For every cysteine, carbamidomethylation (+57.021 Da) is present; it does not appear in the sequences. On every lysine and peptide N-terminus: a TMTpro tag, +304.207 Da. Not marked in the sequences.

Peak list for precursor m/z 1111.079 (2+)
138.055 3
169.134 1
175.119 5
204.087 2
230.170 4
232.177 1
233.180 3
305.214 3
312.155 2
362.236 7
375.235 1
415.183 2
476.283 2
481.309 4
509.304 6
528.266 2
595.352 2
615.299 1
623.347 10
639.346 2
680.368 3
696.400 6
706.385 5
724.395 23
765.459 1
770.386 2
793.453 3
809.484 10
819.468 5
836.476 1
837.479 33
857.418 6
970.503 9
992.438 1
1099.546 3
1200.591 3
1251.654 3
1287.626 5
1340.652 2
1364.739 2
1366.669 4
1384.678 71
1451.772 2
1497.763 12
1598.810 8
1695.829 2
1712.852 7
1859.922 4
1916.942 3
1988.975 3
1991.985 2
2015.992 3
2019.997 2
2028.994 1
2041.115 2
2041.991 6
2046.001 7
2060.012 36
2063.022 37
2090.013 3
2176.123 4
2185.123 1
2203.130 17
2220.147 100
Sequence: GFNTLPSTEISMYTLSR (secure, 99%)
Modified residues: only the fixed ones
Molecular formula: C92[13C]7H158N22[15N]2O31S
Monoisotopic mass: 2220.1421 Da
Share of listed intensity explained: 51%
Species: Rattus norvegicus
Order taken from the database: L15-S16
Fragment assignments:
1384.678 y_12
837.479 b_5
724.395 b_4
1497.763 y_13
623.347 b_3
809.484 a_5
970.503 y_8
1598.810 y_14
1712.852 y_15
362.236 b_1
857.418 y_7
696.400 a_4
509.304 b_2
819.468 b_5-H2O
175.119 y_1
1287.626 y_11
706.385 b_4-H2O
1366.669 y_12-H2O
481.309 a_2
1859.922 y_16
1251.654 b_9
305.214 cleaved tag
1099.546 y_9
1200.591 y_10
1451.772 b_11
639.346 y_5
476.283 y_4
770.386 y_6
1364.739 b_10
415.183 internal PSTE
595.352 a_3
1695.829 y_15-NH3
528.266 internal PSTEI
375.235 y_3
615.299 internal PSTEIS

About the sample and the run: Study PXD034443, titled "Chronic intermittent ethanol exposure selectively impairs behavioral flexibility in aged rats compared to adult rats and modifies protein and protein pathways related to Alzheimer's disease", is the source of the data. Sample organism: Rattus norvegicus. Sample conditions: material: hippocampus; time: aged (70 weeks old at start); tmt mix: ethanol gavage and water gavage rats; fraction: 9. Protease used: trypsin. Acquisition instrument: Q Exactive HF.